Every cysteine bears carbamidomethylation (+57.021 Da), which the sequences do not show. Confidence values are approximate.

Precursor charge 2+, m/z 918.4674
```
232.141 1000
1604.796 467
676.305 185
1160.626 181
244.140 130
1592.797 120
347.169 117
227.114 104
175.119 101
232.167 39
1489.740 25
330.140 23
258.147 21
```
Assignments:
175.12	y1
232.14	y2
347.17	y3
258.15	b2
1604.80	b15
330.14	y3-NH3
Possible identities:
* EKSDGRTPTVVVGYDGR (fairly high)
Molecular formula: C77H126N24O28; Calculated monoisotopic mass: 1834.9173 Da; Explained intensity: 69%; Bond coverage: 4 of 16; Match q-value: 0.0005

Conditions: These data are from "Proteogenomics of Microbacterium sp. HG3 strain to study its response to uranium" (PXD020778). The sample under study is from Microbacterium sp. Recorded for this sample: strain: HG3. Peptides were produced with trypsin as the protease. MS instrument: Q Exactive HF.